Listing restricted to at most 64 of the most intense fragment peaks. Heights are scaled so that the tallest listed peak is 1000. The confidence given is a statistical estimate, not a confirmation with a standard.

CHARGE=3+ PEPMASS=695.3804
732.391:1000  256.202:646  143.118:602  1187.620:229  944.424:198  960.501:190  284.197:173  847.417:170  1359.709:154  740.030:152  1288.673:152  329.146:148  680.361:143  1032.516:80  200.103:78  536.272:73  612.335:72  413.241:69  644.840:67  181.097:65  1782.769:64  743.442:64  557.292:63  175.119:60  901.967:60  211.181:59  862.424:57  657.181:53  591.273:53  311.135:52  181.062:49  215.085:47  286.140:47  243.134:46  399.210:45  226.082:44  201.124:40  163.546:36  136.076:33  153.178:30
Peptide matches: {"[Carbamidomethyl]-LLEAQIATGGIIDPVHSHR": 0.70}
What each peak is:
732.391:1000 [y6]  256.202:646 [a2]  143.118:602 [a1]  1187.620:229 [y11]  944.424:198 [?]  960.501:190 [y8]  284.197:173 [b2]  847.417:170 [y7]  1359.709:154 [y13]  740.030:152 [?]  1288.673:152 [y12]  329.146:148 [int(EAQ)]  680.361:143 [y13 2+]  1032.516:80 [?]  200.103:78 [int(AQ)]  536.272:73 [y4]  612.335:72 [b5]  413.241:69 [b3]  644.840:67 [y12 2+]  181.097:65 [?]  1782.769:64 [?]  743.442:64 [?]  557.292:63 [y10-NH3 2+]  175.119:60 [y1]  901.967:60 [?]  211.181:59 [?]  862.424:57 [?]  657.181:53 [?]  591.273:53 [?]  311.135:52 [int(EAQ-H2O)]  181.062:49 [?]  215.085:47 [?]  286.140:47 [?]  243.134:46 [int(LE)]  399.210:45 [y3]  226.082:44 [?]  201.124:40 [?]  163.546:36 [?]  136.076:33 [?]  153.178:30 [?]

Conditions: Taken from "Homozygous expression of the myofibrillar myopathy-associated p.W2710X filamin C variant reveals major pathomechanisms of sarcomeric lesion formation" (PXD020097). Origin (species): Mus musculus. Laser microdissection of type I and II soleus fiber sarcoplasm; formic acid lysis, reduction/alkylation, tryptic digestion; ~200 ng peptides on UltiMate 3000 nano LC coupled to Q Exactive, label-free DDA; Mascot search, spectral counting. The sample: material: soleus muscle fiber sarcoplasm, laser-microdissected; extract: tryptic digest. Cleavage enzyme: trypsin. Spectra from Q Exactive.